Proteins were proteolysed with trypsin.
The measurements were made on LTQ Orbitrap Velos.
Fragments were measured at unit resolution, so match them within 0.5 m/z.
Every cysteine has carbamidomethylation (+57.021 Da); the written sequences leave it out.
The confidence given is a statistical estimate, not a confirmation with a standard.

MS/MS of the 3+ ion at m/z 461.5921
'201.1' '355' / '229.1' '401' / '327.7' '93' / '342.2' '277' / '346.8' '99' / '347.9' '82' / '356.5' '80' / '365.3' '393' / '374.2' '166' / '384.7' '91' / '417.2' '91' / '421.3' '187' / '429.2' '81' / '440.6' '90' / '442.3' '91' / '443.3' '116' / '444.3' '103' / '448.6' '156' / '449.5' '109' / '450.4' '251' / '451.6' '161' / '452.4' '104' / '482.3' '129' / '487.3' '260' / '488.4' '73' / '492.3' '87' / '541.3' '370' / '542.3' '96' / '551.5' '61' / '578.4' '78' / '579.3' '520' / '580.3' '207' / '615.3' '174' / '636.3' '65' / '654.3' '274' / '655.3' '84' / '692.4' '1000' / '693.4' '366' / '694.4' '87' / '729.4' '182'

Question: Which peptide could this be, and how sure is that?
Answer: YTYLINQLNIK
Match probability: 99%
Lower-ranked matches: none

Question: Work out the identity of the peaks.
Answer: y(3) 374.2, y(4) 487.3, y(5) 615.3, y(6) 729.4, y(6)^2 365.3, b(4) 541.3, b(5) 654.3, b(5)^2 327.7, b(6)^2 384.7, b(5)-H2O 636.3, y(4)+i 488.4, b(4)+i 542.3, b(5)+i 655.3

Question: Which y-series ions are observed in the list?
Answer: y3, y4, y5 and y6.